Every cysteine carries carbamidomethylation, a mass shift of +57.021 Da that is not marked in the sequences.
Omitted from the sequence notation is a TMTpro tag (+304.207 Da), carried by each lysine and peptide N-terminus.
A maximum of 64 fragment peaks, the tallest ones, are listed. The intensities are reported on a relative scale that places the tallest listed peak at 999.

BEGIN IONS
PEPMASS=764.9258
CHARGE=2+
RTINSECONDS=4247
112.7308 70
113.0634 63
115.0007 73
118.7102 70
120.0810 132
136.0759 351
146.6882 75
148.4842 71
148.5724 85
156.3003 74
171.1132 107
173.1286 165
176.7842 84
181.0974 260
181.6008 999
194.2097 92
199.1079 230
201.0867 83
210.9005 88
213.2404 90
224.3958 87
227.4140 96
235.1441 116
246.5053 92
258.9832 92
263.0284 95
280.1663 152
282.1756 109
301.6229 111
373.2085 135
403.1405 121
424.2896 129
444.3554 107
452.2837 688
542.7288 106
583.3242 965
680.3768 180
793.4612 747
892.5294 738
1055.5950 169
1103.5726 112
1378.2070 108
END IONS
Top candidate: FMPIVYTPTVG (high, 99%)
Chemical formula: C67[13C]7H114N12[15N]2O18S; Theoretical neutral mass: 1527.8332 Da; Error: +2.5 ppm; Specificity: one end was not made by the enzyme; Order not shown by the fragments: P8-G11
Labelled peaks: 583.3242 = b2 | 793.4612 = b4 | 892.5294 = b5 | 452.2837 = b1 | 136.0759 = imm. Y | 181.0974 = internal-TP-H2O | 199.1079 = internal-TP | 680.3768 = b3 | 1055.5950 = b6 | 373.2085 = y4 | 120.0810 = imm. F | 424.2896 = a1 | 171.1132 = internal-TP-CO

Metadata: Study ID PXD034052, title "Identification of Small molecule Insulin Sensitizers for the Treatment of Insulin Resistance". Taxonomy: Mus musculus. The study develops a luminescence-based high-throughput assay for GLUT4 translocation and identifies a small-molecule insulin sensitizer that acts through Unc119 proteins, independently of PPAR. Proteomics samples were TMTpro 16-plex labelled, pooled and fractionated, so each run holds a mix of conditions. Recorded for this sample: multiplex: pooled TMTpro-16plex channels of mixed experimental conditions. The enzyme used for digestion was trypsin. Instrument = Orbitrap Eclipse; fragmentation = HCD.